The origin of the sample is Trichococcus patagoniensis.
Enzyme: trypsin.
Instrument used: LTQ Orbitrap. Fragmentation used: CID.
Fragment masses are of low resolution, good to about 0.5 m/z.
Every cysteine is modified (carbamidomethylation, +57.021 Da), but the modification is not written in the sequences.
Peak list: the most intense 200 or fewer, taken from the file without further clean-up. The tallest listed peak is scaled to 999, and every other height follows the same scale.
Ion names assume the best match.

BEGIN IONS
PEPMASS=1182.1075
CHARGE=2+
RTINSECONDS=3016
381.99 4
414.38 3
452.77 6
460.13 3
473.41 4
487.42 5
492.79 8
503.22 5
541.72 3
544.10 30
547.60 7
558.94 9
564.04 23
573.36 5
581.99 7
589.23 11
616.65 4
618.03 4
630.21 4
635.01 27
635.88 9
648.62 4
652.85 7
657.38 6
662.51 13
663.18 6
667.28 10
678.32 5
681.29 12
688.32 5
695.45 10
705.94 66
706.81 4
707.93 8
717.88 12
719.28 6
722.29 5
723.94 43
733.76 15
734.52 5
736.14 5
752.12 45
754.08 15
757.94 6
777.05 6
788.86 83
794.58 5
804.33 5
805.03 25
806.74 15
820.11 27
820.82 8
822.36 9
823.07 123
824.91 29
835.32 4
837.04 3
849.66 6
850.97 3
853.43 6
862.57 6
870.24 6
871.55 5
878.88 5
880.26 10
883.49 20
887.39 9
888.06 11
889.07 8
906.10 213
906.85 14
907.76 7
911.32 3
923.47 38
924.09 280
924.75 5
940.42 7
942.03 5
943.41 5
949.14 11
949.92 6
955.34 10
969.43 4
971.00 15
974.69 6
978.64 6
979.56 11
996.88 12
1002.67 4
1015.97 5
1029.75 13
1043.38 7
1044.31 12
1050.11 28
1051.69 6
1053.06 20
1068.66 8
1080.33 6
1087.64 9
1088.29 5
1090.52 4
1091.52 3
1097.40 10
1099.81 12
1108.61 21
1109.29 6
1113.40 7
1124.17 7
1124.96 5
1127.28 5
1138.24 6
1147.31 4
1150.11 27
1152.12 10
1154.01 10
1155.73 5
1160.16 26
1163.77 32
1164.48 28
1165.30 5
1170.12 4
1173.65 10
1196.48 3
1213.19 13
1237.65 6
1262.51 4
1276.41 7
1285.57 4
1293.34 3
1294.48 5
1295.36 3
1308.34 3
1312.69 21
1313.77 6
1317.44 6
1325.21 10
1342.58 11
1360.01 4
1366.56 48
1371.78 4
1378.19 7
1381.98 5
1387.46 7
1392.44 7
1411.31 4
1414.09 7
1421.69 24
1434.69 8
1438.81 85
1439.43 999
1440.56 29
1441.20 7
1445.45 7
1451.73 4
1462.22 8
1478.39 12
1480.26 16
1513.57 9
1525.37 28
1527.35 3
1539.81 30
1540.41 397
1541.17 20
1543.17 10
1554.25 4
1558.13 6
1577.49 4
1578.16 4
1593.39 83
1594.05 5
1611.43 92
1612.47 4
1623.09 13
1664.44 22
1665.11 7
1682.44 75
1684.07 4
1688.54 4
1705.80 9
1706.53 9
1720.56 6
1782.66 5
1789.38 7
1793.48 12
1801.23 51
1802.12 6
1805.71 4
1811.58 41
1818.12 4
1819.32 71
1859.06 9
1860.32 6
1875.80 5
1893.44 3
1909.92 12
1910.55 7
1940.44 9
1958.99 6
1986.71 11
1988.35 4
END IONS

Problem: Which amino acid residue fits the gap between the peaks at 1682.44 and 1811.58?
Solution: A difference of 129.14 is observed; it matches glutamate (E), residue mass 129.04.

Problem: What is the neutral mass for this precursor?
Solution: 2362.200 Da, from (m/z − 1.00728) × 2.

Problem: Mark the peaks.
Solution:
* 544.10 = y(5)
* 723.94 = a(7)
* 752.12 = b(7)
* 805.03 = b(8)-H2O
* 820.11 = y(7)
* 823.07 = b(8)
* 906.10 = b(9)-H2O or y(16) 2+
* 924.09 = b(9)
* 1050.11 = y(9)
* 1150.11 = b(11)
* 1439.43 = y(12)
* 1440.56 = y(12) isotope
* 1525.37 = b(14)-H2O
* 1540.41 = y(13)
* 1593.39 = y(14)-H2O
* 1611.43 = y(14)
* 1612.47 = y(14) isotope
* 1664.44 = y(15)-H2O
* 1682.44 = y(15)
* 1811.58 = y(16)

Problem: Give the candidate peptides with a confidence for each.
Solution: AVSFFEAATPEYTEYIGQVIK (0.99)

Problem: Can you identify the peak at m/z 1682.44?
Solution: That peak, m/z 1682.44, is y(15): the last 15 residues (AATPEYTEYIGQVIK), charge 1+.

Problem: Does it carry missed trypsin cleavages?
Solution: Count: 0.

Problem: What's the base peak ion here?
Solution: The peak at m/z 1439.43 is y(12): the last 12 residues (PEYTEYIGQVIK), charge 1+.

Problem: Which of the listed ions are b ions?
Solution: b7, b8, b9 and b11.